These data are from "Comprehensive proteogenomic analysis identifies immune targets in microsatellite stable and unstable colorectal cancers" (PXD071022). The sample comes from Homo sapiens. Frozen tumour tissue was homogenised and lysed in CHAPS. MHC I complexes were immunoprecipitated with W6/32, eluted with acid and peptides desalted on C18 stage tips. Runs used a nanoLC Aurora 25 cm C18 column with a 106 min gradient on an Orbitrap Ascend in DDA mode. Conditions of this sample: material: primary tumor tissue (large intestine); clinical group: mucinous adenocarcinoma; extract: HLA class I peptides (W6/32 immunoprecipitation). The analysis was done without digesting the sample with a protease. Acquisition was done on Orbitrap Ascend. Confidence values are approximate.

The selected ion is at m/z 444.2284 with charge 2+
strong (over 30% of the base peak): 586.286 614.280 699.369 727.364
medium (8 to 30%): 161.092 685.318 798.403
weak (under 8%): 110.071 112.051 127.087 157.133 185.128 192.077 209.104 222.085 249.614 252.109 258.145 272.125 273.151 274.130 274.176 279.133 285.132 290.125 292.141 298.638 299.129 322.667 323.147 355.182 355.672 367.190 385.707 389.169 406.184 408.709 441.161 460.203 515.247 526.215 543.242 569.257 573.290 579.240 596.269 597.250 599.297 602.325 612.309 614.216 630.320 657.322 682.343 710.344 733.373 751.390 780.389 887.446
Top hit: GPHNHAIAA (confidence 99%)
PTMs: none | Mass error: +1.5 ppm | Bonds covered: 7 of 8 | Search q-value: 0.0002 | Protein match: Serine hydroxymethyltransferase, mitochondrial (SHMT2, P34897) | Residues: 326-334 | Order taken from the database: G1-P2
Matched peaks:
ion	m/z
y2	161.092
y3	274.176
y7	733.373
y7^2	367.190
b3	292.141
b4	406.184
b5	543.242
b5^2	272.125
b6	614.280
b7	727.364
b8	798.403
b3-H2O	274.130
b5-NH3	526.215
b6-H2O	596.269
b6-NH3	597.250
b6-H2O^2	298.638
b6-NH3^2	299.129
b7-NH3	710.344
b7-H2O^2	355.182
b7-NH3^2	355.672
b8-H2O	780.389
a2	127.087
a5	515.247
a6	586.286
a7	699.369
prec	887.446
internal AI-CO	157.133
internal AI	185.128
internal HA	209.104
internal HN	252.109
internal NHA	323.147
internal HNH	389.169
internal HNHA	460.203
H immonium	110.071